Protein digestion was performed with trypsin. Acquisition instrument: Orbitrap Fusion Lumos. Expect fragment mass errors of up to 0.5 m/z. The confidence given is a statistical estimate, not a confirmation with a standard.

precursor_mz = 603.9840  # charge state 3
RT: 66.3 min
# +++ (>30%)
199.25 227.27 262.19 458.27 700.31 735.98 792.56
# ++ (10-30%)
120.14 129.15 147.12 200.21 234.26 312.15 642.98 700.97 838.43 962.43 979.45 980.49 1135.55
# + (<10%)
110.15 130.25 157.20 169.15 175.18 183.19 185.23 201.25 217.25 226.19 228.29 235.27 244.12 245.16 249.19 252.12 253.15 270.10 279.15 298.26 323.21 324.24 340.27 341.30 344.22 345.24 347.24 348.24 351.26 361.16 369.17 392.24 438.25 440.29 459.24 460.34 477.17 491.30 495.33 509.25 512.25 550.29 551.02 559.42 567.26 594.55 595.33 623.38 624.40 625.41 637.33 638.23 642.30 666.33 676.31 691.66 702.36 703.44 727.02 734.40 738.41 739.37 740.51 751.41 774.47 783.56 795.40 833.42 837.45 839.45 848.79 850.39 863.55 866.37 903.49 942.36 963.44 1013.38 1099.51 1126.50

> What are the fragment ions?
mz,ion
110.15,H immonium
120.14,F immonium
129.15,y1-H2O
147.12,y1
199.25,a2
227.27,b2
244.12,y2-H2O
245.16,y2-NH3
262.19,y2
340.27,b3
344.22,y3-NH3
361.16,y3
440.29,y4-H2O
458.27,y4
459.24,y4 isotope
550.29,y9²⁺
700.31,y12²⁺
734.40,y6
735.98,y13²⁺
792.56,y14²⁺
833.42,y7
962.43,y8
963.44,y8 isotope
1099.51,y9

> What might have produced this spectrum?
LLLANGEHEVEFPVDK 0.99

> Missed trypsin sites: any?
There are none.